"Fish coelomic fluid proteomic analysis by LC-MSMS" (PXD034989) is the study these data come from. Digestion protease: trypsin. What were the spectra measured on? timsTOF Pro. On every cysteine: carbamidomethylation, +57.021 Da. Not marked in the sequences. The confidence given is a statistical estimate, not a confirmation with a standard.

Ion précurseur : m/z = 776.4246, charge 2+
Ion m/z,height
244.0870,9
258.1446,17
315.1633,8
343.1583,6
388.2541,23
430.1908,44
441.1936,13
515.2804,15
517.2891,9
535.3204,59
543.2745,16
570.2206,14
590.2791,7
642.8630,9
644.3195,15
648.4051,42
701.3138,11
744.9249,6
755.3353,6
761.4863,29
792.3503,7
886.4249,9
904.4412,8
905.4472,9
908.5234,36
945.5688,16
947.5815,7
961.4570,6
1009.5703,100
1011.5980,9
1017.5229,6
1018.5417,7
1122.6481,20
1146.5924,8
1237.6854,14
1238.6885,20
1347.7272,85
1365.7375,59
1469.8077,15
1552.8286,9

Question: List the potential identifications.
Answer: SVQDITM[Oxidation]ILFLQK
Chance of being right: 99%

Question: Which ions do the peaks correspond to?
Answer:
258.1446 y2-NH3
315.1633 b3
343.1583 internal VQD
388.2541 y3
430.1908 b4
515.2804 a5
535.3204 y4
543.2745 b5
644.3195 b6
648.4051 y5
761.4863 y6
886.4249 b8-H2O
904.4412 b8
908.5234 y7
945.5688 y8-CH4SO
1009.5703 y8
1017.5229 b9
1122.6481 y9
1237.6854 y10
1238.6885 y10 isotope
1347.7272 y11-H2O
1365.7375 y11

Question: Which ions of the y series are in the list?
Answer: y3, y4, y5, y6, y7, y8, y9, y10 and y11.

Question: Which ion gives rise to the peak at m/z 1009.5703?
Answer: m/z 1009.5703 represents y8, namely the last 8 residues (TMILFLQK), charge 1+.

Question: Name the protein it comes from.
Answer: Vitellogenin 3, phosvitinless (vtg3, A0A8D0AVN1, Sander lucioperca), residues 532 to 544.

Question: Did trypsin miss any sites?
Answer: No site was missed.